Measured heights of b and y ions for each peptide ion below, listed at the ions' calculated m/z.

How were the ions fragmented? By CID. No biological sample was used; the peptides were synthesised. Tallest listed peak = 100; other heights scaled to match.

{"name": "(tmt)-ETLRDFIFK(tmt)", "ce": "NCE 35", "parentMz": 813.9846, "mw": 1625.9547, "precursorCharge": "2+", "data": [[359.2128,6,"b(1)"],[365.2265,1,"b(4) 2+"],[376.2757,22,"y(1)"],[422.7399,2,"b(5) 2+"],[449.7654,2,"y(5) 2+"],[460.2605,3,"b(2)"],[523.3442,23,"y(2)"],[527.8160,1,"y(6) 2+"],[552.8162,2,"b(7) 2+"],[573.3445,5,"b(3)"],[584.3580,8,"y(7) 2+"],[626.3504,8,"b(8) 2+"],[634.8818,89,"y(8) 2+"],[636.4282,14,"y(3)"],[729.4457,18,"b(4)"],[783.4966,100,"y(4)"],[844.4726,55,"b(5)"],[898.5236,24,"y(5)"],[991.5410,5,"b(6)"],[1054.6246,3,"y(6)"],[1104.6251,10,"b(7)"],[1167.7087,2,"y(7)"],[1251.6935,23,"b(8)"],[1268.7565,8,"y(8)"]]}

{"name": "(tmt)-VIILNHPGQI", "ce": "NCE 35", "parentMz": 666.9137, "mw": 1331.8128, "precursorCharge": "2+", "data": [[260.1605,3,"y(2)"],[317.1819,3,"y(3)"],[329.2386,5,"b(1)"],[414.2347,61,"y(4)"],[442.3227,6,"b(2)"],[446.2560,2,"y(8) 2+"],[460.3000,9,"b(6) 2+"],[508.8264,4,"b(7) 2+"],[537.3371,15,"b(8) 2+"],[551.2936,3,"y(5)"],[555.4067,12,"b(3)"],[601.3664,67,"b(9) 2+"],[778.4206,4,"y(7)"],[782.5338,26,"b(5)"],[891.5047,18,"y(8)"],[919.5927,100,"b(6)"],[1004.5887,6,"y(9)"],[1073.6669,1,"b(8)"]]}

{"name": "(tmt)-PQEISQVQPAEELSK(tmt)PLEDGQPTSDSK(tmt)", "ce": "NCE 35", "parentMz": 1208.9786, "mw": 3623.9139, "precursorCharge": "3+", "data": [[376.2757,2,"y(1)"],[455.2816,3,"b(2)"],[463.3078,25,"y(2)"],[578.3347,2,"y(3)"],[584.3242,11,"b(3)"],[665.3668,3,"y(4)"],[697.4082,11,"b(4)"],[751.8804,2,"y(12) 2+"],[766.4144,2,"y(5)"],[784.4402,5,"b(5)"],[863.4672,27,"y(6)"],[912.4988,13,"b(6)"],[930.5094,10,"y(13) 2+"],[974.0254,9,"y(14) 2+"],[991.5258,2,"y(7)"],[1011.5672,19,"b(7)"],[1030.5674,12,"y(15) 2+"],[1048.5472,76,"y(8)"],[1062.0911,55,"b(15) 2+"],[1095.0887,4,"y(16) 2+"],[1110.6174,1,"b(16) 2+"],[1139.6259,31,"b(8)"],[1159.6100,3,"y(17) 2+"],[1163.5742,10,"y(9)"],[1167.1594,9,"b(17) 2+"],[1195.1285,1,"y(18) 2+"],[1231.6808,13,"b(18) 2+"],[1243.6549,27,"y(19) 2+"],[1289.1942,100,"b(19) 2+"],[1292.6167,5,"y(10)"],[1307.7157,8,"b(10)"],[1317.7050,4,"b(20) 2+"],[1357.2185,6,"y(21) 2+"],[1381.7343,33,"b(21) 2+"],[1405.7008,1,"y(11)"],[1421.2477,1,"y(22) 2+"],[1436.7583,6,"b(11)"],[1464.7638,13,"y(23) 2+"],[1480.7845,2,"b(23) 2+"],[1502.7535,42,"y(12)"],[1521.3058,9,"y(24) 2+"],[1524.3005,1,"b(24) 2+"],[1565.8009,6,"b(12)"],[1581.8140,44,"b(25) 2+"],[1585.8270,3,"y(25) 2+"],[1625.3300,3,"b(26) 2+"],[1678.8849,5,"b(13)"],[1765.9170,4,"b(14)"],[1860.0115,2,"y(13)"],[1947.0435,2,"y(14)"]]}

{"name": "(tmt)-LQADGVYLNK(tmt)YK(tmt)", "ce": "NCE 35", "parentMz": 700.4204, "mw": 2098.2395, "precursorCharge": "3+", "data": [[343.2543,20,"b(1)"],[376.2757,18,"y(1)"],[448.8021,18,"y(3) 2+"],[471.3128,17,"b(2)"],[505.8236,22,"y(4) 2+"],[539.3391,28,"y(2)"],[542.3500,7,"b(3)"],[562.3656,20,"y(5) 2+"],[643.8973,24,"y(6) 2+"],[657.3769,80,"b(4)"],[693.4315,2,"y(7) 2+"],[714.3984,10,"b(5)"],[721.9422,100,"y(8) 2+"],[779.4557,19,"y(9) 2+"],[780.9611,31,"b(10) 2+"],[813.4668,21,"b(6)"],[814.9742,27,"y(10) 2+"],[862.4928,23,"b(11) 2+"],[879.0035,32,"y(11) 2+"],[896.5970,8,"y(3)"],[976.5301,13,"b(7)"],[1010.6399,14,"y(4)"],[1089.6141,6,"b(8)"],[1123.7240,5,"y(5)"],[1203.6571,3,"b(9)"],[1286.7872,11,"y(6)"],[1442.8772,2,"y(8)"]]}

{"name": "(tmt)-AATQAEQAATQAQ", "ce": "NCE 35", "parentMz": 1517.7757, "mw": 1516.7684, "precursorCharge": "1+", "data": [[473.2921,4,"b(3)"],[601.3507,16,"b(4)"],[672.3878,20,"b(5)"],[801.4304,50,"b(6)"],[929.4890,73,"b(7)"],[1000.5261,91,"b(8)"],[1071.5632,93,"b(9)"],[1172.6108,50,"b(10)"],[1300.6694,84,"b(11)"],[1371.7065,100,"b(12)"]]}

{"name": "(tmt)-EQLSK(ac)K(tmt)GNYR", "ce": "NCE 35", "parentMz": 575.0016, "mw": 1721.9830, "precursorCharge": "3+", "data": [[175.1190,8,"y(1)"],[338.1823,6,"y(2)"],[359.2128,22,"b(1)"],[429.2502,2,"b(5) 2+"],[433.7559,7,"y(5) 2+"],[452.2252,4,"y(3)"],[487.2714,36,"b(2)"],[509.2467,18,"y(4)"],[518.8087,8,"y(6) 2+"],[562.3247,20,"y(7) 2+"],[600.3555,23,"b(3)"],[607.8791,63,"b(6) 2+"],[618.8668,16,"y(8) 2+"],[636.3898,28,"b(7) 2+"],[682.8960,56,"y(9) 2+"],[687.3875,17,"b(4)"],[693.4113,100,"b(8) 2+"],[774.9429,68,"b(9) 2+"],[857.4930,5,"b(5)"],[866.5046,4,"y(5)"],[1036.6101,2,"y(6)"],[1123.6421,4,"y(7)"]]}

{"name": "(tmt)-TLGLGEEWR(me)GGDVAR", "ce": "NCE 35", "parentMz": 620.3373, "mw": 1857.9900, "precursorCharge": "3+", "data": [[175.1190,1,"y(1)"],[230.6293,3,"y(4) 2+"],[331.2179,3,"b(1)"],[345.2245,30,"y(3)"],[444.3019,3,"b(2)"],[465.7488,38,"y(8) 2+"],[501.3234,5,"b(3)"],[517.2729,2,"y(5)"],[530.2701,12,"y(9) 2+"],[574.2944,14,"y(6)"],[594.7914,2,"y(10) 2+"],[614.4075,6,"b(4)"],[643.3588,2,"b(9) 2+"],[671.4290,5,"b(5)"],[679.8442,1,"y(12) 2+"],[700.3802,2,"b(11) 2+"],[708.3549,6,"y(13) 2+"],[744.4111,1,"y(7)"],[757.8937,100,"b(12) 2+"],[764.8970,4,"y(14) 2+"],[800.4716,12,"b(6)"],[807.4279,16,"b(13) 2+"],[842.9464,14,"b(14) 2+"],[929.5141,25,"b(7)"],[930.4904,12,"y(8)"],[1115.5934,2,"b(8)"],[1358.6812,1,"y(12)"]]}

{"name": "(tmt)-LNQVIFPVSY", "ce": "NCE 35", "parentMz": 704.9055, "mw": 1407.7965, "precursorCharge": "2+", "data": [[269.1132,8,"y(2)"],[465.2344,67,"y(4)"],[585.3558,1,"b(3)"],[612.3028,54,"y(5)"],[684.4242,8,"b(4)"],[725.3868,4,"y(6)"],[797.5082,69,"b(5)"],[824.4553,1,"y(7)"],[944.5767,100,"b(6)"],[1140.6979,11,"b(8)"]]}

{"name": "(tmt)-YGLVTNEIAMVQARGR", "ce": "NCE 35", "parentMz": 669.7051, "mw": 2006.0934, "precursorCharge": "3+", "data": [[230.1430,31,"y(4) 2+"],[232.1404,10,"y(2)"],[294.1722,3,"y(5) 2+"],[343.7065,11,"y(6) 2+"],[388.2415,5,"y(3)"],[393.2336,16,"b(1)"],[409.2267,8,"y(7) 2+"],[444.7452,15,"y(8) 2+"],[450.2550,18,"b(2)"],[459.2786,10,"y(4)"],[501.2873,82,"y(9) 2+"],[563.3391,69,"b(3)"],[565.8086,5,"y(10) 2+"],[587.3372,20,"y(5)"],[622.8300,13,"y(11) 2+"],[662.4075,54,"b(4)"],[673.3539,2,"y(12) 2+"],[686.4056,18,"y(6)"],[722.8881,28,"y(13) 2+"],[763.4551,41,"b(5)"],[779.4301,18,"y(14) 2+"],[807.9409,92,"y(15) 2+"],[817.4461,20,"y(7)"],[877.4981,28,"b(6)"],[888.4832,56,"y(8)"],[916.9982,31,"b(15) 2+"],[1001.5673,8,"y(9)"],[1006.5406,100,"b(7)"],[1119.6248,8,"b(8)"],[1190.6619,15,"b(9)"],[1321.7024,5,"b(10)"],[1420.7708,2,"b(11)"]]}

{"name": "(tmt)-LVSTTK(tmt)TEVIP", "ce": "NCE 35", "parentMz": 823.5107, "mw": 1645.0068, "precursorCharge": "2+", "data": [[343.2543,1,"b(1)"],[442.3227,1,"b(2)"],[544.8576,1,"b(6) 2+"],[595.3815,2,"b(7) 2+"],[659.9028,23,"b(8) 2+"],[709.4370,50,"b(9) 2+"],[765.9790,100,"b(10) 2+"],[1204.6986,1,"y(9)"],[1303.7671,1,"y(10)"]]}

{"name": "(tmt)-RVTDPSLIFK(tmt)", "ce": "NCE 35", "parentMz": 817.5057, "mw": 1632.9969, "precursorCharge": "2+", "data": [[376.2757,4,"y(1)"],[386.2713,2,"b(1)"],[523.3442,7,"y(2)"],[524.8157,1,"y(7) 2+"],[586.3874,1,"b(3)"],[629.8715,3,"b(9) 2+"],[636.4282,3,"y(3)"],[701.4144,100,"b(4)"],[749.5123,1,"y(4)"],[933.5970,100,"y(6)"],[998.5832,1,"b(7)"],[1111.6672,2,"b(8)"],[1248.7401,2,"y(9)"],[1258.7357,2,"b(9)"]]}

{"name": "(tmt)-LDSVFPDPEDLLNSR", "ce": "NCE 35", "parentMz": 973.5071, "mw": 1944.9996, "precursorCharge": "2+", "data": [[343.2543,2,"b(1)"],[458.2812,16,"b(2)"],[545.3132,10,"b(3)"],[602.3621,21,"y(5)"],[644.3817,17,"b(4)"],[717.3890,5,"y(6)"],[791.4501,25,"b(5)"],[888.5028,1,"b(6)"],[943.4843,100,"y(8)"],[1003.5298,70,"b(7)"],[1058.5112,1,"y(9)"],[1155.5641,14,"y(10)"],[1229.6251,2,"b(9)"],[1302.6324,9,"y(11)"],[1344.6521,9,"b(10)"],[1401.7009,2,"y(12)"],[1488.7329,8,"y(13)"],[1603.7599,2,"y(14)"]]}

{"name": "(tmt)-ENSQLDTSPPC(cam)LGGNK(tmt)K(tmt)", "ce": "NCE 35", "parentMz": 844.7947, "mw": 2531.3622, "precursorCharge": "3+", "data": [[359.2128,4,"b(1)"],[376.2757,7,"y(1)"],[424.2919,1,"y(3) 2+"],[452.8026,3,"y(4) 2+"],[473.2557,5,"b(2)"],[481.3134,6,"y(5) 2+"],[537.8554,4,"y(6) 2+"],[560.2878,5,"b(3)"],[617.8707,4,"y(7) 2+"],[666.3971,15,"y(8) 2+"],[688.3463,19,"b(4)"],[714.9235,100,"y(9) 2+"],[733.5336,3,"y(2)"],[758.4395,14,"y(10) 2+"],[801.4304,15,"b(5)"],[808.9634,45,"y(11) 2+"],[847.5765,1,"y(3)"],[866.4768,5,"y(12) 2+"],[904.5980,5,"y(4)"],[916.4573,51,"b(6)"],[923.0189,10,"y(13) 2+"],[961.6195,21,"y(5)"],[987.0482,3,"y(14) 2+"],[1017.5050,10,"b(7)"],[1030.5642,6,"y(15) 2+"],[1074.7035,6,"y(6)"],[1079.0542,5,"b(16) 2+"],[1087.5856,17,"y(16) 2+"],[1104.5371,35,"b(8)"],[1201.5898,2,"b(9)"],[1234.7343,4,"y(7)"],[1331.7870,13,"y(8)"],[1428.8397,10,"y(9)"],[1458.6732,3,"b(11)"],[1515.8717,2,"y(10)"],[1571.7573,1,"b(12)"]]}

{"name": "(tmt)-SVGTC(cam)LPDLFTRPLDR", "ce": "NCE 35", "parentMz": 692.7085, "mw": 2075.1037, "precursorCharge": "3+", "data": [[317.2022,3,"b(1)"],[416.2707,4,"b(2)"],[452.7536,1,"y(7) 2+"],[473.2921,3,"b(3)"],[500.2827,12,"y(4)"],[509.2956,96,"y(8) 2+"],[566.8091,1,"y(9) 2+"],[574.3398,3,"b(4)"],[615.3355,5,"y(10) 2+"],[656.3839,2,"y(5)"],[671.8775,28,"y(11) 2+"],[734.3704,10,"b(5)"],[751.8928,2,"y(12) 2+"],[757.4315,1,"y(6)"],[788.9214,7,"b(12) 2+"],[802.4167,1,"y(13) 2+"],[830.9274,7,"y(14) 2+"],[837.4478,1,"b(13) 2+"],[847.4545,14,"b(6)"],[880.4616,8,"y(15) 2+"],[893.9898,2,"b(14) 2+"],[904.4999,1,"y(7)"],[951.5032,100,"b(15) 2+"],[1059.5342,33,"b(8)"],[1172.6183,2,"b(9)"],[1229.6637,2,"y(10)"]]}